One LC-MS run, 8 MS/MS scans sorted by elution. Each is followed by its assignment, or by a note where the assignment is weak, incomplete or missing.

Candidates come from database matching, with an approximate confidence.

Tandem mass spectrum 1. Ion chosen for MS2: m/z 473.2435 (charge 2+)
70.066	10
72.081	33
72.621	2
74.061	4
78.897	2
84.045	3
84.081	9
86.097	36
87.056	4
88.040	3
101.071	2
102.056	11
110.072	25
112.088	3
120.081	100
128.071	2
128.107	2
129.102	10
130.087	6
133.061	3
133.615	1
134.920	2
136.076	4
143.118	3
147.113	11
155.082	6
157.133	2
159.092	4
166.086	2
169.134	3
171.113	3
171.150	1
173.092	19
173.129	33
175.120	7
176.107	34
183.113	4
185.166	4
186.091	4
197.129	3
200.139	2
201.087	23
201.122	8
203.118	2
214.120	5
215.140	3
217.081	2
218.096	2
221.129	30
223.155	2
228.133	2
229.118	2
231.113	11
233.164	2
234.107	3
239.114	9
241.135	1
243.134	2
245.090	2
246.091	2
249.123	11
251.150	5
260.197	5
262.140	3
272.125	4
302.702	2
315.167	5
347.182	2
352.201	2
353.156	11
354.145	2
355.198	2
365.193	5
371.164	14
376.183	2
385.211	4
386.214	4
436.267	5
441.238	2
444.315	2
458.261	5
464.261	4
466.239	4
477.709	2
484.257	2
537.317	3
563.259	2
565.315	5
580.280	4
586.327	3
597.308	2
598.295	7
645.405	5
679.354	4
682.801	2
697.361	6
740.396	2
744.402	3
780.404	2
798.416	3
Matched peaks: y1 +N = 133.06; y2 +T = 234.11; y3 +H = 371.16; y4 +L = 484.26; y5 +N = 598.30; y6 +V = 697.36; y7 +T = 798.42; b2 +FT = 249.12; y2-NH3 = 217.08; y3-H2O = 353.16; y3-NH3 = 354.15; y4-H2O = 466.24; y5-H2O = 580.28; y6-H2O = 679.35; y7-H2O = 780.40; b2-H2O = 231.11; a2 = 221.13; int TV-CO = 173.13; int TV-H2O = 183.11; int NL-CO = 200.14; int TV = 201.12; int VN = 214.12; int LH-CO = 223.16; int NL = 228.13; int HT = 239.11; int LH = 251.15; int TVN = 315.17; int NLH = 365.19; int VNLH = 464.26; imm. V = 72.08; imm. T = 74.06; imm. L/I = 86.10; imm. N = 87.06; imm. H = 110.07; imm. F = 120.08
Top candidate: FTVNLHTN, 0.99
Molecular formula: C42H64N12O13
Protein match: 32 kDa GBP (lec-2, Q20684)

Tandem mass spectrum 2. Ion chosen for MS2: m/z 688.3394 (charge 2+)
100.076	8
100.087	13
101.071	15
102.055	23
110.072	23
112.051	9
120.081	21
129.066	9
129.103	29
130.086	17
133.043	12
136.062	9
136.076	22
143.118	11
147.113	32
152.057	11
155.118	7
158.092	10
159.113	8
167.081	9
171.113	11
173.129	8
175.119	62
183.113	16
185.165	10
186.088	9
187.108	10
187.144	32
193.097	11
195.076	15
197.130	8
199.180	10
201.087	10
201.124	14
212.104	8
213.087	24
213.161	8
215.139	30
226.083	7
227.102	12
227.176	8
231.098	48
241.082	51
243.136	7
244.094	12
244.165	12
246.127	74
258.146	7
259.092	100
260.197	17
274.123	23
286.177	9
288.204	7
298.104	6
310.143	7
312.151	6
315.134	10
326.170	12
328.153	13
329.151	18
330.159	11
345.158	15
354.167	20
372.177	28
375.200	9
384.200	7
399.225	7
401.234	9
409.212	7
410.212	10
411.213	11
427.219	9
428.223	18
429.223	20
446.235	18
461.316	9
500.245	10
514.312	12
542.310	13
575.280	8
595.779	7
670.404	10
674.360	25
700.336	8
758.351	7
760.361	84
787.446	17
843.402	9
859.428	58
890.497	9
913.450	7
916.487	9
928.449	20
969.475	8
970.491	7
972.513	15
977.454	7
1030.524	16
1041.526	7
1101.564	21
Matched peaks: y1 +R = 175.12; y2 +I = 288.20; y6 = 674.36; y7 +L = 787.45; y8 +E = 916.49; y9 +N = 1030.52; y10 +A = 1101.56; b2 +C(+57.02)L = 274.12; b3 +A = 345.16; b7 = 758.35; y1-NH3 = 158.09; a1 = 133.04; a2 = 246.13; imm. Q = 101.07; imm. E = 102.06
Top candidate: C(+57.02)LANELGSQNIR isolated at M+1, 0.90
Molecular formula: C55H95N19O20S
Protein match: L-xylulose reductase (dhs-21, Q21929)

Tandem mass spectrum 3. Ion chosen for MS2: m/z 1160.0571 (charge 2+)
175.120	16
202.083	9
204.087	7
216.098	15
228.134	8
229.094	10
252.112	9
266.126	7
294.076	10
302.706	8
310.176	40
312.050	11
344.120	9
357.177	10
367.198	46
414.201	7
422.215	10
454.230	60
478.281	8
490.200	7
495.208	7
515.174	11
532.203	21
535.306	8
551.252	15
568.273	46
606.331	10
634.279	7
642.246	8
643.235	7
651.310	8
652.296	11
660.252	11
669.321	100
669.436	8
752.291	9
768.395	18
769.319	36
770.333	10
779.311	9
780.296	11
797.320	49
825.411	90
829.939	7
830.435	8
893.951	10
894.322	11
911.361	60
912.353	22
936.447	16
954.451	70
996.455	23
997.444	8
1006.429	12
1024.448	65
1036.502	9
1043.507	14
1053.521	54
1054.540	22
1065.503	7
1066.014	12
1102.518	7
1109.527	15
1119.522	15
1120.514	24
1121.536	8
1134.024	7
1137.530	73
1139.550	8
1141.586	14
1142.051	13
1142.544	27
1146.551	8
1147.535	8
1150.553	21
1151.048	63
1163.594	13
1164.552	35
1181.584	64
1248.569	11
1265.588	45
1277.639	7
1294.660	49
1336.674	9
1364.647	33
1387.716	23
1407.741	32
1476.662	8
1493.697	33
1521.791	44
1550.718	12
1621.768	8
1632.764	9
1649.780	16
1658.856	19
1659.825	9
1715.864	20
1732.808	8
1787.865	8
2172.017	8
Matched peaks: y2 +YK = 310.18; y3 +G = 367.20; y4 +S = 454.23; y5 +N = 568.27; y6 +T = 669.32; y7 +V = 768.40; y8 +G = 825.41; y9 +E = 954.45; y10 +V = 1053.52; y11 +Q = 1181.58; y12 +I = 1294.66; y13 +L = 1407.74; y14 +N = 1521.79; y15 +H = 1658.86; y15^2+ = 829.94; y16 +G = 1715.86; y17^2+ +A = 893.95; y20^2+ +NND = 1065.50; b5 = 532.20; b7 +AG = 660.25; b8 +H = 797.32; b9 +N = 911.36; b10 +L = 1024.45; b11 +I = 1137.53; b12 +Q = 1265.59; b13 +V = 1364.65; b14 +E = 1493.70; b15 +G = 1550.72; b16 +V = 1649.78; b21 = 2172.02; y5-NH3 = 551.25; y6-H2O = 651.31; y6-NH3 = 652.30; y9-H2O = 936.45; y10-NH3 = 1036.50; y11-NH3 = 1164.55; y12-NH3 = 1277.64; b5-NH3 = 515.17; b7-H2O = 642.25; b7-NH3 = 643.24; b8-H2O = 779.31; b8-NH3 = 780.30; b9-NH3 = 894.32; b10-H2O = 1006.43; b11-H2O = 1119.52; b11-NH3 = 1120.51; b12-NH3 = 1248.57; b14-NH3 = 1476.66; b16-NH3 = 1632.76; b17-H2O = 1732.81; b20-NH3^2+ = 996.46; a8 = 769.32; a11 = 1109.53; precursor-H2O^2+ = 1150.55; precursor-NH3^2+ = 1151.05; int SN = 202.08; int TN = 216.10; int NL = 228.13; int NN = 229.09; int HN = 252.11; int AGH = 266.13; int NND = 344.12; int QVE = 357.18; int QVEG = 414.20; int GHNL = 422.22; int HNLI = 478.28; y15^2+ M+1 = 830.44; y20^2+ M+1 = 1066.01
Top candidate: TSNNDAGHNLIQVEGVTNSGYK isolated at M+1, 0.99
Molecular formula: C96H152N30O37
Protein match: Protein irg-7 (irg-7, A0A131MBU3)

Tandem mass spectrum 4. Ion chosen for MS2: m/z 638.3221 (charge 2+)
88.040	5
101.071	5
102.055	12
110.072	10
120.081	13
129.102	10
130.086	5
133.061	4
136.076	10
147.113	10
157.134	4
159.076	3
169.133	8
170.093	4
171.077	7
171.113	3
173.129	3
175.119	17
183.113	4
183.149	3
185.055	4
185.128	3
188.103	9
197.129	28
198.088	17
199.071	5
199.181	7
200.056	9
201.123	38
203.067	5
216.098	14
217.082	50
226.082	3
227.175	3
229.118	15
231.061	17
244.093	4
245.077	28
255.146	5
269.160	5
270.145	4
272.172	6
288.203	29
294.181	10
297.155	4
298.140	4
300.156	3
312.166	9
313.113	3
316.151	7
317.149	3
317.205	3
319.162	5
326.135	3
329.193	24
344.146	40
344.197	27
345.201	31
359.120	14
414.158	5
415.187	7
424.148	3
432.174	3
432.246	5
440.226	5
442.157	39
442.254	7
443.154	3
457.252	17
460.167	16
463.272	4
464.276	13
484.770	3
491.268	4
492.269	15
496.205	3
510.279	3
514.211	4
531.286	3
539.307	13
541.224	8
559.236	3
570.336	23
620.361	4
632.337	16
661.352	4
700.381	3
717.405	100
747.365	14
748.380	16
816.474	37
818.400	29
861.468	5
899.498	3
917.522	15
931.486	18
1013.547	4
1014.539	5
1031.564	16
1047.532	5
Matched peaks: y1 +R = 175.12; y2 +I = 288.20; y4 +QD = 531.29; y5 +T = 632.34; y6 +D = 747.37; y7 +A = 818.40; y8 +L = 931.49; b2 +DD = 231.06; b3 +I = 344.15; b3-H2O = 326.14; a1 = 88.04; a2 = 203.07; a3 = 316.15; imm. Q = 101.07
Top candidate: DDILADTQDIR isolated at M+1, 0.90
Molecular formula: C52H87N15O22
Protein match: Lipase (lipl-7, O17766)
Further peaks fit a co-eluting peptide: DLDAISTQLGDK, 2+, precursor 638.32. Ions: y1 = 147.11; b2 = 229.12; y3 = 319.16; y4 = 432.25; y6 = 661.35; y7 = 748.38; y8 = 861.47; y10 = 1047.53

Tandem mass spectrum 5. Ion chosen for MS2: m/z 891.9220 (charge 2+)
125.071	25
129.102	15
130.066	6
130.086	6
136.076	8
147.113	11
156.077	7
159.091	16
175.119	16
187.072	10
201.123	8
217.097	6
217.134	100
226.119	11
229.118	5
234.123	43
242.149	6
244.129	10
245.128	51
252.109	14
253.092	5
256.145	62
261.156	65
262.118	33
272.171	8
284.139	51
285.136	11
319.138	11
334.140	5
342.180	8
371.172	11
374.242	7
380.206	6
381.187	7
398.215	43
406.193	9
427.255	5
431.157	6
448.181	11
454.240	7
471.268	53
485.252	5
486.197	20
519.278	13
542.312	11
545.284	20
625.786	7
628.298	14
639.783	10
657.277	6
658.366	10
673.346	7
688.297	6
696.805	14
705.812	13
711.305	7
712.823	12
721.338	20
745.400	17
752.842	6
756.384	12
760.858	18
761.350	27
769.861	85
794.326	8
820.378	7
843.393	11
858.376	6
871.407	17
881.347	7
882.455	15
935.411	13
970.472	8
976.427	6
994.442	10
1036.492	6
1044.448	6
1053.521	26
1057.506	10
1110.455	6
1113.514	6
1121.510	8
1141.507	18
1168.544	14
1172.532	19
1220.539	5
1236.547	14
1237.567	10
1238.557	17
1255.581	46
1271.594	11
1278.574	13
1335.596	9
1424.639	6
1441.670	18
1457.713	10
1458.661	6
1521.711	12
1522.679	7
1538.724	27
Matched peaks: y1 +K = 147.11; y2 +N = 261.16; y3 +H = 398.22; y4 +F = 545.28; y5 +L = 658.37; y6 +S = 745.40; y7 +H = 882.46; y9 +GN = 1053.52; y10 +D = 1168.54; y11 +S = 1255.58; y11^2+ = 628.30; y12 +W = 1441.67; y12^2+ = 721.34; y13 +P = 1538.72; y13^2+ = 769.86; y14^2+ +F = 843.39; b2 +PF = 245.13; b3 +P = 342.18; b11 = 1238.56; b13 +FH = 1522.68; y1-H2O = 129.10; y1-NH3 = 130.09; y2-NH3 = 244.13; y3-H2O = 380.21; y3-NH3 = 381.19; y9-NH3 = 1036.49; y11-H2O = 1237.57; y12-NH3 = 1424.64; y12-NH3^2+ = 712.82; y13-H2O^2+ = 760.86; y13-NH3^2+ = 761.35; b11-H2O = 1220.54; b13-H2O^2+ = 752.84; a2 = 217.13; int SL = 201.12; int NH = 252.11; int PW-CO = 256.15; int PW = 284.14; int FH = 285.14; int PWS = 371.17; int HSLF = 485.25; int PWSD = 486.20; imm. W = 159.09
Top candidate: PFPWSDGNHSLFHNK, 0.99
Molecular formula: C83H111N23O22
Protein match: Cytochrome c oxidase subunit 6A, mitochondrial (cox-6A, Q20779)

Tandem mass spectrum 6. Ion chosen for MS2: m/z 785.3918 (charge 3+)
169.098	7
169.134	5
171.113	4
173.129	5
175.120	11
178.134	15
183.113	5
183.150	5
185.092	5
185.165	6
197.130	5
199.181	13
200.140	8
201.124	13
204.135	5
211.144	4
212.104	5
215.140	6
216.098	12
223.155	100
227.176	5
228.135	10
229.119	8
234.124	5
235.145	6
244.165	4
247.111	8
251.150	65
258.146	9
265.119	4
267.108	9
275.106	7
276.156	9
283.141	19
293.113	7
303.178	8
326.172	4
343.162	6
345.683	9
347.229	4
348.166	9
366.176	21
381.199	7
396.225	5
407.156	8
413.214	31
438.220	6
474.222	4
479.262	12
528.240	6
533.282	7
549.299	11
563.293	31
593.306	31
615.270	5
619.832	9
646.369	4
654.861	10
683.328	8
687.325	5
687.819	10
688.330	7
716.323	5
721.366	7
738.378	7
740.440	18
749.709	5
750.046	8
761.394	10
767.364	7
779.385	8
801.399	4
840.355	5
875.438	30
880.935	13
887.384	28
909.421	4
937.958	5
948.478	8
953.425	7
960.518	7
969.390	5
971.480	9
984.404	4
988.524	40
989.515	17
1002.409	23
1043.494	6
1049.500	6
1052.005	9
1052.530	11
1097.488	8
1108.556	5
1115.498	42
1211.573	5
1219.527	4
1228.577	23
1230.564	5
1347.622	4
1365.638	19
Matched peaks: y2 +EK = 276.16; y3 +H = 413.21; y4 +D = 528.24; y5 +S = 615.27; y6 +T = 716.32; y8 +GN = 887.38; y9 +D = 1002.41; y10 +L = 1115.50; y11 +I = 1228.58; y12 +H = 1365.64; y12^2+ = 683.33; y16^2+ = 880.94; y17^2+ +N = 937.96; y19^2+ +DI = 1052.01; y20^2+ +I = 1108.56; b2 +HI = 251.15; b3 +D = 366.18; b4 +I = 479.26; b5 +N = 593.31; b6^2+ +P = 345.68; b7 +A = 761.39; b7^2+ = 381.20; b8 +N = 875.44; b8^2+ = 438.22; b9 +I = 988.52; b10^2+ +H = 563.29; b11^2+ +I = 619.83; y2-H2O = 258.15; y9-H2O = 984.40; y10-H2O = 1097.49; y11-NH3 = 1211.57; y12-H2O = 1347.62; y19-NH3^2+ = 1043.49; b3-H2O = 348.17; b9-NH3 = 971.48; a2 = 223.16; precursor-NH3^3+ = 779.39; int PA = 169.10; int IL-CO = 199.18; int IN-CO = 200.14; int ID-CO = 201.12; int NP = 212.10; int NT = 216.10; int IL = 227.18; int IN = 228.14; int ID = 229.12; int HE = 267.11; int NPA = 283.14; int DIN = 343.16; int INPA = 396.23; int PANIH = 533.28; int PANIHI = 646.37
Top candidate: HIDINPANIHILDGNTSDHEK isolated at M+1, 0.99
Molecular formula: C100H157N31O35
Protein match: Glucosamine-6-phosphate deaminase (T03F6.3, Q9XVJ2)

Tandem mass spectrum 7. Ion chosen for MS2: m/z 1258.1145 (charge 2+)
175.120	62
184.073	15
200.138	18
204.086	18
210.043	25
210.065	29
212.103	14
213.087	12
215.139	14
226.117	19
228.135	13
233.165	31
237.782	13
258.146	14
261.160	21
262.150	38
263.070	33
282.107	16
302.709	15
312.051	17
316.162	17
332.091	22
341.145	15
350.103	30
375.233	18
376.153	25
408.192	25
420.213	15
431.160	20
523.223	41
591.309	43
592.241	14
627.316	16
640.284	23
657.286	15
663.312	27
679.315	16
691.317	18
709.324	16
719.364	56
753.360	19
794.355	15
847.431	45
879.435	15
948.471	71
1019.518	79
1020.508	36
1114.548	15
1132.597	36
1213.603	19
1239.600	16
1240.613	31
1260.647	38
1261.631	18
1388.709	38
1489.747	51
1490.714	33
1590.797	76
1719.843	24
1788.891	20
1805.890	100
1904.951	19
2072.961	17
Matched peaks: y1 +R = 175.12; y2 +S = 262.15; y3 +I = 375.23; y5 +SE = 591.31; y6 +Q = 719.36; y7 +Q = 847.43; y8 +T = 948.47; y9 +A = 1019.52; y10 +L = 1132.60; y11 +Q = 1260.65; y12 +Q = 1388.71; y13 +T = 1489.75; y14 +T = 1590.80; y16 +SQ = 1805.89; y17 +V = 1904.95; b2 +FI = 261.16; b3 +M(+15.99) = 408.19; b4 +D = 523.22; b6 +SV = 709.32; y16-NH3 = 1788.89; b5-H2O = 592.24; b6-H2O = 691.32; a2 = 233.17; int M(+15.99)D = 263.07; int M(+15.99)DS-H2O = 332.09; int M(+15.99)DS = 350.10; int IM(+15.99)D = 376.15
Top candidate: FIM(+15.99)DSVSQTTQQLATQQSEISR isolated at M+1, 0.99
Molecular formula: C104H172N30O40S
Protein match: Peroxisomal membrane protein PEX14 (prx-14, Q93930)

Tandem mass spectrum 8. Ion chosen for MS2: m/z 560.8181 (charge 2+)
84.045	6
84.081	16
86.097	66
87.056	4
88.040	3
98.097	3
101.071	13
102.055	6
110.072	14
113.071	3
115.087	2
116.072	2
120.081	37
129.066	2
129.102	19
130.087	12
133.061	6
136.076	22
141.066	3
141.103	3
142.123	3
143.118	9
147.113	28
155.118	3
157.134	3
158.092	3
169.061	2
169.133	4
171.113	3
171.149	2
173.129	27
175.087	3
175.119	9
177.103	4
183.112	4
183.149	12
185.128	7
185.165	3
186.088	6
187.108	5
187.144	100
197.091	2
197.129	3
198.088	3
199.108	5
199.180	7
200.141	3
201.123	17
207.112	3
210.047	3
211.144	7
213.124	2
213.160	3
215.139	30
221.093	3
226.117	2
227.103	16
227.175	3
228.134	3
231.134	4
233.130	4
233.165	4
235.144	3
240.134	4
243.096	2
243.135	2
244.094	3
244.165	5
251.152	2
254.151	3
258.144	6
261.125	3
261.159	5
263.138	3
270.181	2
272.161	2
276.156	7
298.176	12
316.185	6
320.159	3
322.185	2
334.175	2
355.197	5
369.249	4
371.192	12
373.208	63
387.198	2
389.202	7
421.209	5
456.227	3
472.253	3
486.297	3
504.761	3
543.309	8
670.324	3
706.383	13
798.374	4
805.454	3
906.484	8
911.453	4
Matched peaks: none made
Top candidate: no confident match

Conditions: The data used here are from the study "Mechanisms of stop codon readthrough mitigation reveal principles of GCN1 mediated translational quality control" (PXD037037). Species listed for the study: Caenorhabditis elegans and Homo sapiens. Cleaved with trypsin. Mass spectrometer: Q Exactive HF. Fragmentation method: HCD.